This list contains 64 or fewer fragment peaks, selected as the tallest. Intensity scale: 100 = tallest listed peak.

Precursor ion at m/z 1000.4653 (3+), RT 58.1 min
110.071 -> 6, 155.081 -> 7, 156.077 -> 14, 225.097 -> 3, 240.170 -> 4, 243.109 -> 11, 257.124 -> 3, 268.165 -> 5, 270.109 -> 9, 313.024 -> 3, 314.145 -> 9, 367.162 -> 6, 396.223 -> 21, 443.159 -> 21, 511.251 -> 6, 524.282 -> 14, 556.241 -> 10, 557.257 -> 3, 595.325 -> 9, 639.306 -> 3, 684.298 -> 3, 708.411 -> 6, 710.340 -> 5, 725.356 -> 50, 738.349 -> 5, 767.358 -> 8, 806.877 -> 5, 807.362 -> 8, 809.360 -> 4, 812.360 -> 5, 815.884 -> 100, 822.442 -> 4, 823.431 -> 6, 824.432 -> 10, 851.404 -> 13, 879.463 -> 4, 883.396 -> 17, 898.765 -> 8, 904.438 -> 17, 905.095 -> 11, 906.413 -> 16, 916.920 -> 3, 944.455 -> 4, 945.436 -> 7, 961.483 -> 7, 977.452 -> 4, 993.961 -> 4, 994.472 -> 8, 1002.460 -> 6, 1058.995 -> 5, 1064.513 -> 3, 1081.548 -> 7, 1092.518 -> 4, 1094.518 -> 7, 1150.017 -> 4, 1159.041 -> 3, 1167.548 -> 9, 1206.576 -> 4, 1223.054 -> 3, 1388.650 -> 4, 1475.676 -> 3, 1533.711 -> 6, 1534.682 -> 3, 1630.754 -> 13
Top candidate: (ac)-MDPGLQQALNGMAPPGDTAMHVPAGSVASH - 0.99
Modified residues: acetylation on the N-terminus | Chemical formula: C126H199N37O42S3 | Precursor mass error: +0.2 ppm | Matched intensity: 73% | Protein match: Tumor necrosis factor ligand superfamily member 8 (TNFSF8, P32971) | Residues: 1-30 | Species: Homo sapiens | Stretches of unproven order: M1-D2, P3-G4, P15-A19, P23-V27
Explained peaks: immonium H at 110.071, int. PG at 155.081, y1 at 156.077, y2-H2O at 225.097, y2 at 243.109, int. QQ at 257.124, int. PGL at 268.165, int. DPG at 270.109, y3 at 314.145, int. PPGD at 367.162, int. PGLQ at 396.223, b4 at 443.159, int. PGLQQ at 524.282, b5 at 556.241, b6 at 684.298, y8 at 725.356, y16(2+) at 767.358, y17-H2O(2+) at 806.877, b7 at 812.360, y17(2+) at 815.884, y9 at 824.432, y18(2+) at 851.404, b8 at 883.396, y28(3+) at 904.438, y19(2+) at 916.920, y20(2+) at 945.436, y10 at 961.483, y21(2+) at 1002.460, y22(2+) at 1058.995, y11 at 1092.518, y23(2+) at 1094.518, b11 at 1167.548, y16 at 1533.711, y17 at 1630.754

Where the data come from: The biological source of the sample is Homo sapiens. Precursors were fragmented using HCD.